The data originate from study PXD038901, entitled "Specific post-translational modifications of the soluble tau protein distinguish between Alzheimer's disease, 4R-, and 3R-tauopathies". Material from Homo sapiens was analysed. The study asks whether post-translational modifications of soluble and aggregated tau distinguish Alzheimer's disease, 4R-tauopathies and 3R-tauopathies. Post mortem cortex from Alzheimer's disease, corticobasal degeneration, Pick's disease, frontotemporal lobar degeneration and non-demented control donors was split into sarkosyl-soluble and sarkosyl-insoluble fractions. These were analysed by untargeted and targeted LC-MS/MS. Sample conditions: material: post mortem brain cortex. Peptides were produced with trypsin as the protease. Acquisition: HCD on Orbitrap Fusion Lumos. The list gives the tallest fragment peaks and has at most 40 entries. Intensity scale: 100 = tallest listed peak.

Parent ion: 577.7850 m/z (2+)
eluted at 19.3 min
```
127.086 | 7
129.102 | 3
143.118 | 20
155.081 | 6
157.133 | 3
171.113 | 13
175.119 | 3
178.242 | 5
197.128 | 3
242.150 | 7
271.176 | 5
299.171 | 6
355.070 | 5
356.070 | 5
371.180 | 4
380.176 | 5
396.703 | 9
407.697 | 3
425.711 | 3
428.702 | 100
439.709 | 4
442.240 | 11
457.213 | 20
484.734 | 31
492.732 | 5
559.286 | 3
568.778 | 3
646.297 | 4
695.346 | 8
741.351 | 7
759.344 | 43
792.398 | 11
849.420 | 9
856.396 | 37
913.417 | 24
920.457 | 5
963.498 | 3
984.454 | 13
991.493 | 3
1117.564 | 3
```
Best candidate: QLM[Oxidation]FHFTSK 35%
Neutral mass: 1153.555 Da
Assigned peaks: 913.42 = y7; 457.21 = y7(2+); 242.15 = b2; 129.10 = y1-18; 849.42 = y7-64; 371.18 = b3-18; 568.78 = precursor-18(2+)